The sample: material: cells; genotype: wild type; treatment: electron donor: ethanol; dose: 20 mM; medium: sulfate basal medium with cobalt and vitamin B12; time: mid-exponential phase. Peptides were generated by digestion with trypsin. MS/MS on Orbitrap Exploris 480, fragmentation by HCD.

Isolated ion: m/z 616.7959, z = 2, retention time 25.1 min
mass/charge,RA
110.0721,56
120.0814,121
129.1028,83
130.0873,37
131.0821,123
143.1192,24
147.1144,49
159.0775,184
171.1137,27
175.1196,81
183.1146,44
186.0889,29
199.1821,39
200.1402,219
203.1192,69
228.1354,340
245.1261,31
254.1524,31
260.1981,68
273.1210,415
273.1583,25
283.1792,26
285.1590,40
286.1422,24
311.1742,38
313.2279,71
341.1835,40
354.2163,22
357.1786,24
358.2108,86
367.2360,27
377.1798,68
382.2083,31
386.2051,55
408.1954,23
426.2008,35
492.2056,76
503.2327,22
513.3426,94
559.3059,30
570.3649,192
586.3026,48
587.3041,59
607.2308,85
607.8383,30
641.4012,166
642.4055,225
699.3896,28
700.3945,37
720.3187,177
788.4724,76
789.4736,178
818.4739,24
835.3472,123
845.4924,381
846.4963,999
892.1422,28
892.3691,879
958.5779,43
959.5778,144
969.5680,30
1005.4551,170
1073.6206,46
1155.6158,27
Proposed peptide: GGLIGDLDDSDR
Conf.: 99%
PTMs: none
Formula: C49H81N15O22
Calculated mass: 1231.5681 Da
Intensity explained: 38%
Source protein: Pyridine nucleotide-disulfide oxidoreductase (C3Y92_19830, A0A4P6HQF6)
Location: 277-288
Measured neutral mass: 1231.577 Da
Residues whose order the peaks leave open: G1-L3, S10-D11
Explained peaks: 892.3691 y(8), 273.1210 y(2)-NH3, 228.1354 b(3), 200.1402 a(3), 720.3187 y(6), 1005.4551 y(9), 835.3472 y(7), 607.2308 y(5), 175.1196 y(1), 492.2056 y(4), 377.1798 y(3), 286.1422 internal IGD, 503.2327 y(9)^2
Likely interfering peptide: SANIGFAGPGVIK/2 at m/z 615.85, with 147.1144 y(1), 159.0775 b(2), 260.1981 y(2), 386.2051 b(4), 513.3426 y(5), 570.3649 y(6), 641.4012 y(7), 788.4724 y(8), 845.4924 y(9), 958.5779 y(10)